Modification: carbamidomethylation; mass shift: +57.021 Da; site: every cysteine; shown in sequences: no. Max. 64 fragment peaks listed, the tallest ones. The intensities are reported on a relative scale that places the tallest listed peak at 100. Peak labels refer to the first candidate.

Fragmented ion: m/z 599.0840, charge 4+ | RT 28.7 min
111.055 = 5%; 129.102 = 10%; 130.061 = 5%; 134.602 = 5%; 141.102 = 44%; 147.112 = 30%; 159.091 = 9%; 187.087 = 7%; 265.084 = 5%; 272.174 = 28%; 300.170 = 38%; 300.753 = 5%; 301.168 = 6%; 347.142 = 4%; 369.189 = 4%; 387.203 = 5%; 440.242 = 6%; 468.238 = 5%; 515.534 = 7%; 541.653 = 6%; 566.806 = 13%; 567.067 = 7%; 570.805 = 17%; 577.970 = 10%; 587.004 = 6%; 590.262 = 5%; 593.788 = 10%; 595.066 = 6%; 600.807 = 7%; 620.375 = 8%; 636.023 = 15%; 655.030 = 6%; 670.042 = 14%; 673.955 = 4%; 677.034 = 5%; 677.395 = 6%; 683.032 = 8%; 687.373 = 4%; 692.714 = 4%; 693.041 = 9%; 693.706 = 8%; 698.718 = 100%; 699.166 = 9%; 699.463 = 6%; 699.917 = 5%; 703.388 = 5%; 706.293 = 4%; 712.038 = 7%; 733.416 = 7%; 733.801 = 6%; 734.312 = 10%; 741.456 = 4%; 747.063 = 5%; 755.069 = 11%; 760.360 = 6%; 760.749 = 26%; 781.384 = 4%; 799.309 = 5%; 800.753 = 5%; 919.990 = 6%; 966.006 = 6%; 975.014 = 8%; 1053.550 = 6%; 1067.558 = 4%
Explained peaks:
129.102,y1-H2O
147.112,y1
159.091,imm W
272.174,a2
300.170,b2
369.189,b3-H2O
387.203,b3
570.805,y19⁴⁺
587.004,y15³⁺
620.375,y11²⁺
636.023,y16³⁺
683.032,b17³⁺
698.718,y18³⁺
703.388,y6
712.038,b18³⁺
733.416,y13²⁺
760.749,y19³⁺
1067.558,b18²⁺
Possible peptides: {"LWSTFHRPELVRPALENSLK": "firm, 99%"}
Modifications: none; Formula: C110H173N31O29; Matched intensity: 50%; Source protein: Aldo-keto reductase family 1 member C3 (AKR1C3, P42330); Taxon: Homo sapiens; Order not fixed by the main ion series: H6-R7, P8-E9, L10-A14, L15-N17

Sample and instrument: Species: Homo sapiens. Experimental condition: strain: HepaRG; material: differentiated HepaRG cells. The digesting enzyme was trypsin. Acquired on 6550 iFunnel Q-TOF LC/MS.